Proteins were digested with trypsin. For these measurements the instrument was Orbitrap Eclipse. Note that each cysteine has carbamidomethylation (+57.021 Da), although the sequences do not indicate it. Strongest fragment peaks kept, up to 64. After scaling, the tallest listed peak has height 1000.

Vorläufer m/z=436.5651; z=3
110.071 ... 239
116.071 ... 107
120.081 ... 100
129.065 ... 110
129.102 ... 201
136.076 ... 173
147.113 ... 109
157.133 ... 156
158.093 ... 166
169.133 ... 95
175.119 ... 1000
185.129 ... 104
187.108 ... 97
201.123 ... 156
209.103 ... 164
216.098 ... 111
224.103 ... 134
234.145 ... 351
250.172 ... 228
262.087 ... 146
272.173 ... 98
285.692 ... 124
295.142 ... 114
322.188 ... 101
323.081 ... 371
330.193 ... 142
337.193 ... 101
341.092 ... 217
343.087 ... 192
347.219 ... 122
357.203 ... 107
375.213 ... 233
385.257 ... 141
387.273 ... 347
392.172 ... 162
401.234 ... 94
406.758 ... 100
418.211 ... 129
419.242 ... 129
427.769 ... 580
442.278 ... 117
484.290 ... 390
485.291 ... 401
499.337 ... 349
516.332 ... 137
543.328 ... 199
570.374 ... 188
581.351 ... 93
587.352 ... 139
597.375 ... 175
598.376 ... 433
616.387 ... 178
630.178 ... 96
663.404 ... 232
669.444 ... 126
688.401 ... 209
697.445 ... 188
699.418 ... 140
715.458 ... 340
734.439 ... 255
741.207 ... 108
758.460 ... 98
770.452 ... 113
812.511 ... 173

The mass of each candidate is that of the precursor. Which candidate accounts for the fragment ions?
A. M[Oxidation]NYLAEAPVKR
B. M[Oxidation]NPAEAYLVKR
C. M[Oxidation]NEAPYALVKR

A, M[Oxidation]NYLAEAPVKR. Matched b and y ion counts: 9 for A, 2 for B and 2 for C.

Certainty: 99%
Labelled peaks: y1 (175.12) | y4 (499.34) | y4^2+ (250.17) | y5 (570.37) | immonium Y (136.08) | y1-NH3 (158.09) | b2 (262.09) | y3-NH3 (385.26) | y6 (699.42) | y5^2+ (285.69) | y8^2+ (442.28) | y7 (770.45)